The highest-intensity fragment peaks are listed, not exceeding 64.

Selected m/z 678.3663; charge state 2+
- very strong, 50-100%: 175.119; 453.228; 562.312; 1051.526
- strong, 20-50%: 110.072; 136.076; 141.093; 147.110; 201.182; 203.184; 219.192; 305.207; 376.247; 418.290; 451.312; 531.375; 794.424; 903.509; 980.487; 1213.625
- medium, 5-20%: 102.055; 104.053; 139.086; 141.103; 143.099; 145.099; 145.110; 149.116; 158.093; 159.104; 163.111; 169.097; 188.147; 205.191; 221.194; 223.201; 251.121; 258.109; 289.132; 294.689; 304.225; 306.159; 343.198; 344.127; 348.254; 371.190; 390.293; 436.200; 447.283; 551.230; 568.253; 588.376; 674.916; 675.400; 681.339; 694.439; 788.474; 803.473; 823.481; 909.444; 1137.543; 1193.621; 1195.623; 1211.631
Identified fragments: y1 +R 175.12, y2 +M 306.16, y3 +F 453.23, y4 +D 568.25, y5 +I 681.34, y6 +I 794.42, y7 +D 909.44, y8 +A 980.49, b1 +[iTRAQ8plex]-A 376.25, b2 +A 447.28, b3 +D 562.31, b4 +I 675.40, b5 +I 788.47, b6 +D 903.51, y1-NH3 158.09, y2-NH3 289.13, y3-NH3 436.20, y4-NH3 551.23, a1 348.25, Imm-M 104.05
Likeliest peptide: [iTRAQ8plex]-AADIIDFMR (confident)
Formula: C53[13C]7H98N15[15N]O17S
Bond coverage: 8 of 8
Source protein: Protein disulfide-isomerase A5 (C7M84_003451, A0A423TN25)
Observed mass: 1354.718 Da

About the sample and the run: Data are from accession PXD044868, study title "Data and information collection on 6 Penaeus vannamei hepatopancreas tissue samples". The sample comes from Penaeus vannamei. The sample: material: hepatopancreas; treatment: white spot syndrome virus infection; time: 12 h post infection. Protein cleavage by trypsin. MS/MS acquired on Q Exactive HF.